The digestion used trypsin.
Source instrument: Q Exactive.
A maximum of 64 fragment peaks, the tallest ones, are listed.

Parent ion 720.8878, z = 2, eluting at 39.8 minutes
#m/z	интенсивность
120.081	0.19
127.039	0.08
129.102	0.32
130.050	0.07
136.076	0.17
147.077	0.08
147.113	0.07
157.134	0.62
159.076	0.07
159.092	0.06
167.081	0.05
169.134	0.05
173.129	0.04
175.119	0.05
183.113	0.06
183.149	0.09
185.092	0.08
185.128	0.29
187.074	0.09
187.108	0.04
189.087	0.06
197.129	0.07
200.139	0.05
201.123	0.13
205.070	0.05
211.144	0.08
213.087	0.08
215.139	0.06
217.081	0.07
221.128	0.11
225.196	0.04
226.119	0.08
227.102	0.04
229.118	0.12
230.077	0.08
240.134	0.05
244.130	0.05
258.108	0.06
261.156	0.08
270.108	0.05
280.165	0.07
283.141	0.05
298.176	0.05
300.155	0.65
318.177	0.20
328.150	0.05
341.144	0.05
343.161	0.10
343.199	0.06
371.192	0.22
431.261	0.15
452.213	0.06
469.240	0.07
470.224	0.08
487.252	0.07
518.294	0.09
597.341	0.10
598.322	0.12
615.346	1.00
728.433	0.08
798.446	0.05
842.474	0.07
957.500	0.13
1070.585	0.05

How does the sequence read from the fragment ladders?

The precursor ion at m/z 720.8878 carries charge 2+, so its neutral mass is 1439.761 Da.

Reading from the C-terminal end, the y series starts at water plus a proton (19.018):
y1 147.113: +128.095 = K
y2 261.156: +114.043 = N
y3 318.177: +57.021 = G
y4 431.261: +113.084 = L/I
y5 518.294: +87.033 = S
y6 615.346: +97.052 = P
y7 728.433: +113.087 = L/I
y8 842.474: +114.041 = N
y9 957.500: +115.026 = D
y10 1070.585: +113.085 = L/I
MH+ - last y ion: 370.18 = a gap, not read here

b series, reading in from the N-terminus, initial value a proton (1.007):
b2 185.128: +184.121 = a gap (could be A + L/I, in either order)
b3 300.155: +115.027 = D
b4 371.192: +71.037 = A

That gives {184.121}DALDNLPSLGNK; these steps do not settle the rest. L = Leu or Ile.

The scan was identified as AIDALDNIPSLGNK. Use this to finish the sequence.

- AI: calculated 184.121, observed 184.121
Total: 1439.762 Da calculated, 1439.761 Da from the precursor.

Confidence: 0.99
Fragment ions: 129.102 y1-H2O, 147.113 y1, 157.134 a2, 167.081 internal-PS-H2O, 173.129 internal-SL-CO, 183.113 internal-SL-H2O, 183.149 internal-IP-CO, 185.092 internal-PS, 185.128 b2, 201.123 internal-SL, 211.144 internal-IP, 229.118 internal-ID, 230.077 internal-DN, 244.130 y2-NH3, 261.156 y2, 280.165 internal-IPS-H2O, 298.176 internal-IPS, 300.155 b3, 318.177 y3, 343.161 internal-LDN, 343.199 a4, 371.192 b4, 431.261 y4, 469.240 internal-PSLGN, 518.294 y5, 597.341 y6-H2O, 598.322 y6-NH3, 615.346 y6, 728.433 y7, 842.474 y8, 957.500 y9, 1070.585 y10